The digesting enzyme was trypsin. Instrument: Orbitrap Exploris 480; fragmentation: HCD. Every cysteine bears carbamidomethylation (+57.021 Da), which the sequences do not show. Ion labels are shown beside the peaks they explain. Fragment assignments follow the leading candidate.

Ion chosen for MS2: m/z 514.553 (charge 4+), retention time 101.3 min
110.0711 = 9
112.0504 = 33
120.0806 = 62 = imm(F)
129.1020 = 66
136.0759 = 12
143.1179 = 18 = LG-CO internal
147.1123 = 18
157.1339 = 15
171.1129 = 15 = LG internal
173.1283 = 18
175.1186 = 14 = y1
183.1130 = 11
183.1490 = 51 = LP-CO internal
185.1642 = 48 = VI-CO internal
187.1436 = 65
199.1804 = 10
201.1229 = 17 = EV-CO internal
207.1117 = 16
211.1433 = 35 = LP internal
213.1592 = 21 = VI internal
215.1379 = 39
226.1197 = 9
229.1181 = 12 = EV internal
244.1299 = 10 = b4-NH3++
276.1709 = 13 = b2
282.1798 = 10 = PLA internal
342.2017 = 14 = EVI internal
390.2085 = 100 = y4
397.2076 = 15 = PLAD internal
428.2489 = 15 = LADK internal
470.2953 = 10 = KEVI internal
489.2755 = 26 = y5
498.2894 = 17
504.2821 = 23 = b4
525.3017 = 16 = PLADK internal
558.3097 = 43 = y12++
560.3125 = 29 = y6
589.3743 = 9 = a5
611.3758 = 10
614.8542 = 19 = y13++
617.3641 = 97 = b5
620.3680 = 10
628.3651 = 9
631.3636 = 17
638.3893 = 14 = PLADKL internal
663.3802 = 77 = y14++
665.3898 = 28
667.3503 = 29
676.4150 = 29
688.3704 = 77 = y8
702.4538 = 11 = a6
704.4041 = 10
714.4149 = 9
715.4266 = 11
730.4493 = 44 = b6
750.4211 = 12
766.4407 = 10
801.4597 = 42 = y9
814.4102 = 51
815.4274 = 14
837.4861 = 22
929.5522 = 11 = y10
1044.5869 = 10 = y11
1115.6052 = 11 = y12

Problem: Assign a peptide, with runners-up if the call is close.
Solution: FKEVILPLADKLGAAVGASR, probability 0.99